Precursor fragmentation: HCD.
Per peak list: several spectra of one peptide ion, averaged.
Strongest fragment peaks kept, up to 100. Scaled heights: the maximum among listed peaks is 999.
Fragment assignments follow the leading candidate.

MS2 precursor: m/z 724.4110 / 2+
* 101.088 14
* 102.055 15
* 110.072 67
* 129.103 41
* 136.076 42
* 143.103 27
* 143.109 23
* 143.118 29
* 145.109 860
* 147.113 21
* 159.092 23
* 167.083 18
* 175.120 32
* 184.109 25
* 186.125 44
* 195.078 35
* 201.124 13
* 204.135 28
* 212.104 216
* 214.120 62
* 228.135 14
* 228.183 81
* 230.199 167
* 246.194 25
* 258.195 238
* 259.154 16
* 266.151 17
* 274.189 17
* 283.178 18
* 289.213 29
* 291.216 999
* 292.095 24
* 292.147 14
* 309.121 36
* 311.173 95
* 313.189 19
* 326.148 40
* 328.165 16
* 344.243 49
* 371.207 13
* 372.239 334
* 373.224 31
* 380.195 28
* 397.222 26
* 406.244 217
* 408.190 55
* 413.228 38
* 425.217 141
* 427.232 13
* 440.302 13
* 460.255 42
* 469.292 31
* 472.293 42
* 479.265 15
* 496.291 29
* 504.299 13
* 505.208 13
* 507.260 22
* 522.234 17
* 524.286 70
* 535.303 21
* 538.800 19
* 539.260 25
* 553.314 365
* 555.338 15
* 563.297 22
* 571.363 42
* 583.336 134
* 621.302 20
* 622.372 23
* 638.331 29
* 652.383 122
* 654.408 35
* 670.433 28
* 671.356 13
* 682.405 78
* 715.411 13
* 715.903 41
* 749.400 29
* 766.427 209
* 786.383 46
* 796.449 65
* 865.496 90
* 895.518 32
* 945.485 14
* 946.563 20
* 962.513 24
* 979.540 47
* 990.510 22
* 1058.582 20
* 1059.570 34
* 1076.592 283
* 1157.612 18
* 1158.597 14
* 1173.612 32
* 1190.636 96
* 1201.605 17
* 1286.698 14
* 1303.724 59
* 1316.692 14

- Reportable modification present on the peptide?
  Yes. The peptide carries the following: an iTRAQ 4-plex tag on the N-terminus and an iTRAQ 4-plex tag on K10.

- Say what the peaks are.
  291.216,y1 +K[+144.1021]
406.244,y2 +D
553.314,y3 +F
652.383,y4 +V
766.427,y5 +N
865.496,y6 +V
979.540,y7 +N
1076.592,y8 +P
538.800,y8++
1190.636,y9 +N
258.195,b1 +[+144.1021]-I
372.239,b2 +N
469.292,b3 +P
583.336,b4 +N
682.405,b5 +V
796.449,b6 +N
895.518,b7 +V
1157.612,b9 +FD
274.189,y1-NH3
535.303,y3-H2O
749.400,y5-NH3
962.513,y7-NH3
1058.582,y8-H2O
1059.570,y8-NH3
1173.612,y9-NH3
230.199,a1
344.243,a2
555.338,a4
654.408,a5
715.411,precursor-H2O++
715.903,precursor-NH3++
184.109,internal NP-CO
186.125,internal NV-CO
212.104,internal NP
214.120,internal NV
311.173,internal PNV
313.189,internal VNV
326.148,internal NPN
328.165,internal NVN
425.217,internal NPNV
427.232,internal NVNV
460.255,internal VNVF
524.286,internal PNVNV
671.356,internal PNVNVF
145.109,cleaved tag
1158.597,b9 13C

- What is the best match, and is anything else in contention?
  [+144.1021]-INPNVNVFDK[+144.1021], probability 0.99

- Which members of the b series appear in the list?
  b1, b2, b3, b4, b5, b6, b7 and b9.

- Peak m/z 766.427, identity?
  m/z 766.427 is due to y5, that is, the last 5 residues (NVFDK), charge 1+.